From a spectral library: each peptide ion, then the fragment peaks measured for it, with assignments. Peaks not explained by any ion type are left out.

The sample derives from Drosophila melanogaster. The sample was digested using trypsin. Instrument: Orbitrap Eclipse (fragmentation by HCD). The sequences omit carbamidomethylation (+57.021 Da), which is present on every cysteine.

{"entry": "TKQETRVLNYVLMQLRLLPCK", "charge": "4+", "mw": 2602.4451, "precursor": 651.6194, "mz_values": [212.14,230.10,230.15,258.09,307.14,358.21,404.20,579.83,617.33,626.36,626.61,636.37,647.12,647.37,647.61,666.87,685.90,696.40,706.41,734.09,749.42,792.11,824.45,899.54,1027.60,1115.11,1158.65,1271.73], "intensity_values": [108,74,325,127,106,111,599,74,74,135,155,174,85,99,156,81,69,264,139,118,237,999,72,68,104,138,172,145], "ion": ["b2-18","internal-PC-28","b2","internal-PC","y2","b3","y3","y9^2+","b10^2+","y20^4+","y20^4+ isotope","y10^2+","p-18^4+","p-17^4+","p-17^4+ isotope","b11^2+","y11^2+","b17^3+","y17^3+","b18^3+","y18^3+","y19^3+","y13^2+","y7","y8","y18-17^2+","y9","y10"]}
P(correct): 99%

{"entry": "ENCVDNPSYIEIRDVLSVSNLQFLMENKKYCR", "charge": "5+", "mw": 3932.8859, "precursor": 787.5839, "mz_values": [175.12,187.11,200.14,202.08,226.08,228.13,242.15,244.09,386.11,404.12,485.18,498.21,564.77,621.31,626.31,694.84,714.25,715.24,732.26,749.87,750.36,758.87,815.41,868.45,871.79,872.44,898.33,907.44,914.80,915.14,915.95,952.50,965.49,997.49,1000.49,1006.85,1009.00,1035.86,1036.20,1065.54,1068.22,1068.55,1128.53,1241.61,1388.68], "intensity_values": [109,110,111,138,177,110,141,134,468,163,148,211,172,411,195,999,109,133,320,128,503,692,389,156,169,519,114,166,164,382,736,310,117,228,138,561,294,184,447,113,170,436,291,202,187], "ion": ["y1","internal-SV","internal-NL-28","internal-SN","b2-18","internal-NL","internal-LQ","b2","b3-18","b3","b4-18","y3","y8^2+","y9^2+","y4","y10^2+","b6-18","b6-17","b6","y11-18^2+","y11-17^2+","y11^2+","y12^2+","y6","y21^3+","y13^2+","b8-18","y14-17^2+","y22^3+","y22^3+ isotope","y14^2+","y23^3+","y15^2+","y7","y16-17^2+","y24^3+","y16^2+","y25^3+","y25^3+ isotope","y17^2+","y26^3+","y26^3+ isotope","y8","y9","y10"]}
P(correct): 99%

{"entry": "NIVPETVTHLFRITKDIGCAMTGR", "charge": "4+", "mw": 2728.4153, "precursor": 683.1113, "mz_values": [173.13,175.12,183.11,199.11,200.14,201.12,227.10,228.13,327.20,328.15,427.22,535.27,601.56,601.81,659.68,660.01,695.30,726.38,752.32,769.40,801.75,813.42,834.77,865.40,869.96,938.49,980.43,989.01,1038.54,1089.07,1108.52,1153.59], "intensity_values": [73,39,80,88,832,79,137,576,199,95,41,51,122,193,44,59,40,169,181,115,999,86,163,163,119,181,92,318,111,227,38,123], "ion": ["internal-TV-28","y1","internal-TV-18","internal-PE-28","a2","internal-TV","internal-PE","b2","b3","internal-PET","internal-VPET","y5","y21^4+","y21^4+ isotope","y17^3+","y17^3+ isotope","y6","y19^3+","y7","y20^3+","y21^3+","y14^2+","y22^3+","y8","y15^2+","y16^2+","y9","y17^2+","y18^2+","y19^2+","y10","y20^2+"]}
P(correct): 99%

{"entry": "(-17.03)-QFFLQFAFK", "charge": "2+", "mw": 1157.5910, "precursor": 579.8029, "mz_values": [120.08,129.10,130.09,147.11,191.12,219.11,231.11,233.16,242.15,259.11,261.16,276.13,276.17,294.18,347.17,365.22,377.22,378.18,389.22,406.18,460.26,491.27,494.24,512.29,519.26,623.32,640.34,753.43,794.38,900.50], "intensity_values": [999,88,66,162,35,45,142,138,91,22,57,31,31,249,80,160,19,58,61,256,26,36,43,378,92,256,352,352,22,74], "ion": ["imm F","y1-18","y1-17","y1","internal-FA-28","internal-FA","a2","internal-FL-28","internal-LQ","b2","internal-FL","internal-QF","y2-18","y2","internal-QFA","y3","y6^2+","a3","internal-FLQ","b3","internal-LQFA","a4","internal-QFAF","y4","b4","y5-17","y5","y6","b6","y7"]}
P(correct): 99%